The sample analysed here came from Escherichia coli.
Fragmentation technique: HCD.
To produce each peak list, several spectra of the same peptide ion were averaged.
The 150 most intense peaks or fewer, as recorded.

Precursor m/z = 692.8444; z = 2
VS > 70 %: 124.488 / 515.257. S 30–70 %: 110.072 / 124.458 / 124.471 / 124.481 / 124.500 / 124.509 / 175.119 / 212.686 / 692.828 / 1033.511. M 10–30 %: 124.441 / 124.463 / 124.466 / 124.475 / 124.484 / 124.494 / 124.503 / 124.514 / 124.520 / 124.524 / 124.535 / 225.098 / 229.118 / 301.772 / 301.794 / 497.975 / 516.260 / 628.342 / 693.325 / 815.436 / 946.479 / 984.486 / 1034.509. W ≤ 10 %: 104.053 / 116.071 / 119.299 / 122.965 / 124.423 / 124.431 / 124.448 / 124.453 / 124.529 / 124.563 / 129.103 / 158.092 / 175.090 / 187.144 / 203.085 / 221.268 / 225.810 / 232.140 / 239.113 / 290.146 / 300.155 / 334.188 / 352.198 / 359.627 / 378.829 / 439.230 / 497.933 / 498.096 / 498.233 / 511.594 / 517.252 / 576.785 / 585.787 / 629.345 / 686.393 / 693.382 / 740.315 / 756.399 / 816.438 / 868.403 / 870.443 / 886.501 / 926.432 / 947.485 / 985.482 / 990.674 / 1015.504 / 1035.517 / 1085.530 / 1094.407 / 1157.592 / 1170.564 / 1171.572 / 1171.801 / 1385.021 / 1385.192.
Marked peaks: 175.119 y1, 290.146 y2, 628.342 y5, 756.399 y6, 984.486 y8, 1085.530 y9, 229.118 b2, 300.155 b3, 158.092 y1-NH3, 740.315 b7-NH3, 629.345 y5 isotope, 985.482 y8 isotope
Rank 1: LDATNNQLPQDR
Estimated confidence: 0.99
Backbone bonds with an ion: 7 of 11
Protein: Chaperone protein FimC (fimC, P31697)